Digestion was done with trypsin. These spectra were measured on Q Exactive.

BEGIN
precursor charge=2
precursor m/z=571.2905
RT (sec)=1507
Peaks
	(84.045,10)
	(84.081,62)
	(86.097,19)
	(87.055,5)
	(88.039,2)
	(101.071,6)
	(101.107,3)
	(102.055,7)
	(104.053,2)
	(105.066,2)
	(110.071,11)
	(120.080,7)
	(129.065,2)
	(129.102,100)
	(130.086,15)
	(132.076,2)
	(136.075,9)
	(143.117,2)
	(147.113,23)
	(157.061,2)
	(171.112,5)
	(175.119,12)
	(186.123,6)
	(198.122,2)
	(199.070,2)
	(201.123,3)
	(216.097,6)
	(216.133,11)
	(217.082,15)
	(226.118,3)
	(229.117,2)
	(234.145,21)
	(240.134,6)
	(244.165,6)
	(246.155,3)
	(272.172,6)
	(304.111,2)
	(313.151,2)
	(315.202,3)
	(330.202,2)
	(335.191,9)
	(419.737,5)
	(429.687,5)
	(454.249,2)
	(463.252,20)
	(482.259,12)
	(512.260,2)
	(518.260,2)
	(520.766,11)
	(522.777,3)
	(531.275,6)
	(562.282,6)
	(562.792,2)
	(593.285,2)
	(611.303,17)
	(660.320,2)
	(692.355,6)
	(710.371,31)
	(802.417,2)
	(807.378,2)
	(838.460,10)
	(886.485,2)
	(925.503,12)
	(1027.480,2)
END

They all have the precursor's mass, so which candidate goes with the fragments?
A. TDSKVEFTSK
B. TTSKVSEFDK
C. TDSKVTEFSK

A

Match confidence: 0.99
Annotated peaks:
| m/z | ion |
|---|---|
| 84.05 | imm. E-H2O |
| 84.08 | imm. K-NH3 |
| 88.04 | imm. D |
| 101.11 | imm. K |
| 102.06 | imm. E |
| 120.08 | imm. F |
| 129.10 | y1-H2O |
| 130.09 | y1-NH3 |
| 147.11 | y1 |
| 199.07 | b2-H2O |
| 201.12 | internal-VE-CO |
| 216.13 | y2-H2O |
| 217.08 | b2 |
| 229.12 | internal-VE |
| 234.15 | y2 |
| 304.11 | b3 |
| 315.20 | internal-SKV |
| 335.19 | y3 |
| 419.74 | y7^2 |
| 454.25 | y8-H2O^2 |
| 463.25 | y8^2 |
| 482.26 | y4 |
| 520.77 | y9^2 |
| 531.28 | b5 |
| 562.28 | prec-H2O^2 |
| 593.29 | y5-H2O |
| 611.30 | y5 |
| 660.32 | b6 |
| 692.36 | y6-H2O |
| 710.37 | y6 |
| 807.38 | b7 |
| 838.46 | y7 |
| 925.50 | y8 |